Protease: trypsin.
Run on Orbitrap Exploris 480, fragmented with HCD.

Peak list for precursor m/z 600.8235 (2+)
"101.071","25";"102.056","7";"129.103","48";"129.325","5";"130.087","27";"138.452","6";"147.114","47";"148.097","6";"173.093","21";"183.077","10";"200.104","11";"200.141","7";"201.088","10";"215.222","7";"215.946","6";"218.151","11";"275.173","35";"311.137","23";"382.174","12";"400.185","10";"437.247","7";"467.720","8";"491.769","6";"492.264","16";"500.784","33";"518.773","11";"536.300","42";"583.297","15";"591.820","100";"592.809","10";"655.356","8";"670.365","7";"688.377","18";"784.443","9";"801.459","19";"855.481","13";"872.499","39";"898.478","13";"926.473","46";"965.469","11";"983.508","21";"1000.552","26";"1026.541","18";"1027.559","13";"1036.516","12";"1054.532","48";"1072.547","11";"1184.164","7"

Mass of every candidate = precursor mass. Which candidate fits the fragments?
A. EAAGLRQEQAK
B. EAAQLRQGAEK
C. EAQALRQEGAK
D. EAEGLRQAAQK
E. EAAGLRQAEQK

C, that is, EAQALRQEGAK. Tally of matched b and y ions: 9 for A, 9 for B, 13 for C, 8 for D and 9 for E.

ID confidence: almost certain
Annotated peaks: imm. Q (101.071), a1 (102.056), y1-H2O (129.103), y1-NH3 (130.087), y1 (147.114), a2 (173.093), b2-H2O (183.077), internal AQ (200.104), y2-H2O (200.141), b2 (201.088), y2 (218.151), y3 (275.173), b3-H2O (311.137), b4-H2O (382.174), b4 (400.185), y9-NH3++ (492.264), y9++ (500.784), y10++ (536.300), p-H2O++ (591.820), y6-H2O (670.365), y6 (688.377), y7 (801.459), y8 (872.499), a8 (898.478), b8 (926.473), y9 (1000.552), a10 (1026.541), b10-H2O (1036.516), b10 (1054.532)